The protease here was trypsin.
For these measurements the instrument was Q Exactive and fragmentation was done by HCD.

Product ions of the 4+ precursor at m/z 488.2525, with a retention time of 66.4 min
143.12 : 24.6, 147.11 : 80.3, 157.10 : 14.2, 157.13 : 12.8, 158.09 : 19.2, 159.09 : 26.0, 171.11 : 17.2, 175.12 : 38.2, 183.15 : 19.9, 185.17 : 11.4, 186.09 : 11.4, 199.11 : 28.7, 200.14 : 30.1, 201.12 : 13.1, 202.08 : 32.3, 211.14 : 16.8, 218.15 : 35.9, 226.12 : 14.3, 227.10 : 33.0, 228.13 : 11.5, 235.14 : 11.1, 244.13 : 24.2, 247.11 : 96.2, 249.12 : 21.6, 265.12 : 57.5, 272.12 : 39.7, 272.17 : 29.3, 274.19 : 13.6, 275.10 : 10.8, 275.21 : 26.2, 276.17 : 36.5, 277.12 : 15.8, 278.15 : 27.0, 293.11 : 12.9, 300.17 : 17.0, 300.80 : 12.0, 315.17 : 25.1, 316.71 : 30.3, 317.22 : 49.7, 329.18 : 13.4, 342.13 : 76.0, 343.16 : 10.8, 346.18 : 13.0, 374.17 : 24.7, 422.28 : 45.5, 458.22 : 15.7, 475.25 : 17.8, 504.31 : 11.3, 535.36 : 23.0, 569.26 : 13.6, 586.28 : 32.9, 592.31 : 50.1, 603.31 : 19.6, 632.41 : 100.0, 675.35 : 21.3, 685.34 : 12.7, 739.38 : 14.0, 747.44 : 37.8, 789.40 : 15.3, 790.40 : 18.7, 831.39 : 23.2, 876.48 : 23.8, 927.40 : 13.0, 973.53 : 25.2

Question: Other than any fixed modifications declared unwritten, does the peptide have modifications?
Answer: The answer is no.

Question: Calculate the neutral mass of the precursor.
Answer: Result 1948.981 Da; calc: (m/z − 1.00728) × 4.

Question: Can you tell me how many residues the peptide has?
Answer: A total of 16 residues.

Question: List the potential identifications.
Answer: EYVAKEEQPEDPLFKK, 99%

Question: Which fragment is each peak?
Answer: y(1) = 147.11, a(2) = 265.12, b(2)-H2O = 275.10, y(2) = 275.21, b(2) = 293.11, y(5) 2+ = 316.71, internal AKE = 329.18, internal PED = 342.13, b(3)-H2O = 374.17, y(3) = 422.28, internal AKEE = 458.22, y(4) = 535.36, y(5) = 632.41, y(6) = 747.44, b(7)-H2O = 831.39, y(7) = 876.48, y(8) = 973.53

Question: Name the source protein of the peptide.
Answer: Dehydrogenase/reductase SDR family member 1 (Dhrs1, F7F1T8), residues 203 to 218.

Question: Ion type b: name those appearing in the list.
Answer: b2.

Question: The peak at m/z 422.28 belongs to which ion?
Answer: The peak at m/z 422.28 is y(3): the last 3 residues (FKK), charge 1+.